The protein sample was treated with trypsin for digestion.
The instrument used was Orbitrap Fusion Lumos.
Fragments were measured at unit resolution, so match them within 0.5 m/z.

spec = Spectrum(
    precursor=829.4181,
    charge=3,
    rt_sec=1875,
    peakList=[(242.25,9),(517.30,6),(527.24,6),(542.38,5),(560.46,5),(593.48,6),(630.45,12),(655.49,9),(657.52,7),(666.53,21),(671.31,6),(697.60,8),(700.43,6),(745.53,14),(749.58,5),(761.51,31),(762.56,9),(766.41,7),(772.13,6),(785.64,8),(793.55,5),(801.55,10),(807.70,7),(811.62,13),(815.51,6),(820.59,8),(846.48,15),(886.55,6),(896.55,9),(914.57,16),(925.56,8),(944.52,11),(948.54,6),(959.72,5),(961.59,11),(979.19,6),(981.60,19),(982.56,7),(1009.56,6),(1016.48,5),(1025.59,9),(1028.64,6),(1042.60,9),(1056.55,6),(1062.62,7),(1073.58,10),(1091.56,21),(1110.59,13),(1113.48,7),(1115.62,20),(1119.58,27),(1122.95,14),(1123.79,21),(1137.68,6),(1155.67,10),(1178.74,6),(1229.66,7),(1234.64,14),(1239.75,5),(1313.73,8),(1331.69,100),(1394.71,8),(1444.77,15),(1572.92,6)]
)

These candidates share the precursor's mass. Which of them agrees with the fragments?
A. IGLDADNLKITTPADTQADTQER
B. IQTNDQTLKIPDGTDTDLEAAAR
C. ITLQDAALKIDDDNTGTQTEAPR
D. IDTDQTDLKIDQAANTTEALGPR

B
Matched ions (b and y): 5 for A, 21 for B, 2 for C and 0 for D.

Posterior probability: 99%
Fragment ions:
| m/z | ion |
|---|---|
| 242.25 | b(2) |
| 517.30 | y(5) |
| 560.46 | y(11)++ |
| 630.45 | y(6) |
| 657.52 | y(13)-H2O++ |
| 666.53 | y(13)++ |
| 700.43 | b(6) |
| 745.53 | y(7) |
| 801.55 | b(7) |
| 846.48 | y(8) |
| 886.55 | a(8) |
| 896.55 | b(8)-H2O |
| 914.57 | b(8) |
| 944.52 | y(9)-NH3 |
| 961.59 | y(9) |
| 1025.59 | b(9)-NH3 |
| 1042.60 | b(9) |
| 1062.62 | y(10) |
| 1119.58 | y(11) |
| 1122.95 | y(21)++ |
| 1137.68 | b(10)-H2O |
| 1155.67 | b(10) |
| 1234.64 | y(12) |
| 1331.69 | y(13) |
| 1444.77 | y(14) |
| 1572.92 | y(15) |